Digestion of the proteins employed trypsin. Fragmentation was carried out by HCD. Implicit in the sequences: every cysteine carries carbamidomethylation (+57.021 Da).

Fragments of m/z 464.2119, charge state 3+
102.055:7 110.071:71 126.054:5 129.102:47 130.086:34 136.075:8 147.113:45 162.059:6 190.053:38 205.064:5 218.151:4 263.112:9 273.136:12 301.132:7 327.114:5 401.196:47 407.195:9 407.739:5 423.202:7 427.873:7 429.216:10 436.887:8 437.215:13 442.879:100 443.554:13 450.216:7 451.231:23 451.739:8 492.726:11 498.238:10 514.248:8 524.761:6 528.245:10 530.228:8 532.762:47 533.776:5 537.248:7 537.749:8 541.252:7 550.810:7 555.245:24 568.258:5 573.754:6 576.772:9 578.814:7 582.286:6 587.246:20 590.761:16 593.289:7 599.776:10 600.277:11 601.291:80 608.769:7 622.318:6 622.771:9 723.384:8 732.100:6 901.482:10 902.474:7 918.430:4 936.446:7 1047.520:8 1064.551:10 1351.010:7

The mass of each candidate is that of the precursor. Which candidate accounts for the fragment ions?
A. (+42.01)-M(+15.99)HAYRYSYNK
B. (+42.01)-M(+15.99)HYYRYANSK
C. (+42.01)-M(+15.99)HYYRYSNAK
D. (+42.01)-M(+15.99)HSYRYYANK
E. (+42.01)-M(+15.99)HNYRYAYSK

C, peptide (+42.01)-M(+15.99)HYYRYSNAK.

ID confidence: almost certain
Fragment assignments: y1+ = 147.11 | y2+ = 218.15 | y5+ = 582.29 | y7++ = 451.23 | y8++ = 532.76 | y9++ = 601.29 | y9+++ = 401.20 | b1+ = 190.05 | b2+ = 327.11 | b7++ = 530.23 | b8++ = 587.25 | b9++ = 622.77 | y1-H2O+ = 129.10 | y1-NH3+ = 130.09 | b2-CH4SO+ = 263.11 | a1+ = 162.06 | parent-CH4SO+++ = 442.88 | int. HY-CO = 273.14 | int. HY = 301.13 | immonium H = 110.07 | immonium Y = 136.08